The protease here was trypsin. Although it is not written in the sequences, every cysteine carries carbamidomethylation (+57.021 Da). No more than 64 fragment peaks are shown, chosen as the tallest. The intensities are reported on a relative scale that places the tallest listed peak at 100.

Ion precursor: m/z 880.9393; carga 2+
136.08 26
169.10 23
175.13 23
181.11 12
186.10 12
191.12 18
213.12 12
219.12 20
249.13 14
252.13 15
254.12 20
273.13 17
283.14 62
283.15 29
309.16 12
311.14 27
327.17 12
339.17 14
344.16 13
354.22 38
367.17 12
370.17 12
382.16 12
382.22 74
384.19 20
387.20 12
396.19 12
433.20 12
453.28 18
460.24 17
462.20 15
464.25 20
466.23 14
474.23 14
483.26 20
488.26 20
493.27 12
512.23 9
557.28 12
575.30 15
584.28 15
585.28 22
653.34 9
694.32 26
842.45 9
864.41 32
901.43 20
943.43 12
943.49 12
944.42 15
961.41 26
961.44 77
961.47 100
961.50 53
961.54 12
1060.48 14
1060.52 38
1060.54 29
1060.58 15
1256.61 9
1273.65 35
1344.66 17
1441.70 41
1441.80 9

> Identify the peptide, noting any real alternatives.
AFTPANVVPGIGYSPDR, 0.99

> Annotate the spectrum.
y1: 175.13
a2: 191.12
b2: 219.12
y2-NH3: 273.13
internal PAN: 283.14
y3-NH3: 370.17
internal TPAN: 384.19
y3: 387.20
y4: 474.23
b5: 488.26
b6-H2O: 584.28
b6-NH3: 585.28
y6: 694.32
y8: 864.41
y9-H2O: 943.49
y9-NH3: 944.42
y9: 961.47
y10: 1060.54
y12-NH3: 1256.61
y12: 1273.65
y13: 1344.66
y14: 1441.70

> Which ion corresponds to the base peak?
m/z 961.47 is due to y9, that is, the last 9 residues (PGIGYSPDR), charge 1+.

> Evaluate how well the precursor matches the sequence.
A theoretical m/z of 880.9519 puts the error at -14.4 ppm.